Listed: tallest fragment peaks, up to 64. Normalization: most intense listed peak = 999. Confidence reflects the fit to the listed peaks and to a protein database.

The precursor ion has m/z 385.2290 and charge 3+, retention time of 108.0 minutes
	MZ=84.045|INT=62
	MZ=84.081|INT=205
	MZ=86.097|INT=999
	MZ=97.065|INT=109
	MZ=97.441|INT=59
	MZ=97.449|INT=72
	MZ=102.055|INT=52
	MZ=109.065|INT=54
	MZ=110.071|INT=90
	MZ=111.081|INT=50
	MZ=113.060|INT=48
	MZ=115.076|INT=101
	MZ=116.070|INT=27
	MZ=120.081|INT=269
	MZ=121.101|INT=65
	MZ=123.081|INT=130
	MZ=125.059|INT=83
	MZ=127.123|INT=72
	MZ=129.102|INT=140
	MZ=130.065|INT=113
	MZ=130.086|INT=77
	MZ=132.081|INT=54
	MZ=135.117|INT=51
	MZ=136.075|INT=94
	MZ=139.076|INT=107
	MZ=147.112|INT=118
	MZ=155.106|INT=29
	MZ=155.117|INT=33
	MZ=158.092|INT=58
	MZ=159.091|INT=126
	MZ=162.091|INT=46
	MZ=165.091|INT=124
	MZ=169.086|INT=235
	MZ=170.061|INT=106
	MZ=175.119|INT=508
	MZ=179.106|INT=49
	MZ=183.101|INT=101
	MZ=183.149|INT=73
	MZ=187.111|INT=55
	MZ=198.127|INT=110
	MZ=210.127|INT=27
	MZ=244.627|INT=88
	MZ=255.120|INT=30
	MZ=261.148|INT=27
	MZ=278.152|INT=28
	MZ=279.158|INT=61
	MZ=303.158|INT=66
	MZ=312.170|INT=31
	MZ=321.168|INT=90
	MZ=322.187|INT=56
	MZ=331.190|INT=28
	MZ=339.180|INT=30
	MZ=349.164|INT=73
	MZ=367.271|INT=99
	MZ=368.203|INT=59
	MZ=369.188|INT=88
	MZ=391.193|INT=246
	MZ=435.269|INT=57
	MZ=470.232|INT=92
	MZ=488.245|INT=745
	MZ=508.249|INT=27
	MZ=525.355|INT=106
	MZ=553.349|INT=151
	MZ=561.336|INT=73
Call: unassigned
Observed mass: 1152.665 Da

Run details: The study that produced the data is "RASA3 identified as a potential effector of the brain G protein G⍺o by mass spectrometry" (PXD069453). Material from Mus musculus was analysed. Sample details: material: whole brain lysate immunoprecipitate; treatment: anti-Gαo IP, GTPγS; dose: 100 µM nucleotide; extract: gel plug in-gel tryptic digest. Enzyme: trypsin. Instrument used: Q Exactive Plus. Fragmentation used: HCD.